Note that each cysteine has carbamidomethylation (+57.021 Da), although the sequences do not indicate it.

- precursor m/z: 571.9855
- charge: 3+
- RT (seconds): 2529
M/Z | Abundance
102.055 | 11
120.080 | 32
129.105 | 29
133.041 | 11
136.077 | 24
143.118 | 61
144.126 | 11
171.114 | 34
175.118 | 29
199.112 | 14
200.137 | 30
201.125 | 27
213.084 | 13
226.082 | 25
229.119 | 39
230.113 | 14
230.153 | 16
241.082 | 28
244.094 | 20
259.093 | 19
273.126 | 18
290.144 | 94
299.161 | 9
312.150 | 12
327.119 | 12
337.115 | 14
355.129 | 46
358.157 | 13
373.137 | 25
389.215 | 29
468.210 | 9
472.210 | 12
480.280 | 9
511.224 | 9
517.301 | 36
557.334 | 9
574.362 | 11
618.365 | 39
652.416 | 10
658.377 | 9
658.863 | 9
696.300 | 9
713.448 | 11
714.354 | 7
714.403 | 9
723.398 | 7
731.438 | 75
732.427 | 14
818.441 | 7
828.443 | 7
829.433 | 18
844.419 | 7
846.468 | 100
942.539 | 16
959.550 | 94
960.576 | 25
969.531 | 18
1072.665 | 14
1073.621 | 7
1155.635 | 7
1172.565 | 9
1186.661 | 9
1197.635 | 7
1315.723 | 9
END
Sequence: GIVEENILDLTKVDR (99%)
PTMs: none
Formula: C74H128N20O26
Calculated monoisotopic mass: 1712.9309 Da
Precursor error: +2.2 ppm
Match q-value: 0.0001
Fragment assignments: y7 at 846.468, y8 at 959.550, y2 at 290.144, y6 at 731.438, a2 at 143.118, int. VE at 229.119, y5 at 618.365, y4 at 517.301, b2 at 171.114, y3 at 389.215, y1 at 175.118, int. EE-H2O at 241.082, int. VE-CO at 201.125, int. EN-H2O at 226.082, int. EEN at 373.137, int. EN at 244.094, int. EE at 259.093, y7-NH3 at 829.433, y8-NH3 at 942.539, imm E at 102.055, y10 at 1186.661, y11 at 1315.723, y6-NH3 at 714.403, y8^2+ at 480.280, y11^2+ at 658.377, y7-H2O at 828.443, b11 at 1197.635

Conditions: The sample comes from Oryctolagus cuniculus. The study asks whether 18 generations of selection for daily weight gain in a paternal rabbit line changed semen traits, the seminal plasma and sperm proteome, and fertility, by comparing two groups re-derived from vitrified embryos. These runs form a spectral library: a pool of seminal plasma from both groups, split into gel slices and run in data-dependent mode to support later SWATH quantification. The sample: strain: paternal line R; material: seminal plasma; extract: 1D SDS-PAGE gel slices, in-gel trypsin digest. Enzyme used for proteolysis: trypsin. MS/MS acquired on TripleTOF 5600.